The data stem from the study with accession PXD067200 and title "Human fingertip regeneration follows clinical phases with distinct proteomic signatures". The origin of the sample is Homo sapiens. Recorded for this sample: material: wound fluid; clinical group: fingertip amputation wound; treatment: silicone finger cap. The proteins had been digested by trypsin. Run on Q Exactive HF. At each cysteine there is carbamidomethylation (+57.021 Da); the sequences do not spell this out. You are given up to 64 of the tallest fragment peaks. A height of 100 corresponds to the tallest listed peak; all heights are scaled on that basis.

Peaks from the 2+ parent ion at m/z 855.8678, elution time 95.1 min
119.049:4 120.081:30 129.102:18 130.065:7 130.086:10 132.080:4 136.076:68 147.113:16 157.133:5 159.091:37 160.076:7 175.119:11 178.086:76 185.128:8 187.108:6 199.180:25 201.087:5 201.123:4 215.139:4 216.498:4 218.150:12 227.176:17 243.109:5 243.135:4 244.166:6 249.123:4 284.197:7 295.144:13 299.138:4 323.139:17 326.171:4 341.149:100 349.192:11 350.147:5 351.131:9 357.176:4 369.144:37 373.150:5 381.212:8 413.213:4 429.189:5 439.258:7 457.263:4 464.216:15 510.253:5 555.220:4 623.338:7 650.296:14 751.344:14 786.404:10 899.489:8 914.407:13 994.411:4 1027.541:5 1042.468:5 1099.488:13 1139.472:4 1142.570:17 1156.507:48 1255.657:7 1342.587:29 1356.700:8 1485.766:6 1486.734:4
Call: (ac)-YYWGGQYTWDMAK
Est. probability: 0.80
Precursor neutral mass: 1709.721 Da
Peaks accounted for:
m/z 129.102: y1-18
m/z 130.086: y1-17
m/z 136.076: Y immonium
m/z 147.113: y1
m/z 159.091: W immonium
m/z 178.086: a1
m/z 201.123: y2-17
m/z 218.150: y2
m/z 243.109: int GGQ
m/z 341.149: a2
m/z 349.192: y3
m/z 350.147: int YW
m/z 351.131: b2-18
m/z 369.144: b2
m/z 429.189: int WGGQ
m/z 464.216: y4
m/z 555.220: b3
m/z 650.296: y5
m/z 751.344: y6
m/z 914.407: y7
m/z 1042.468: y8
m/z 1099.488: y9
m/z 1139.472: y10-17
m/z 1156.507: y10
m/z 1342.587: y11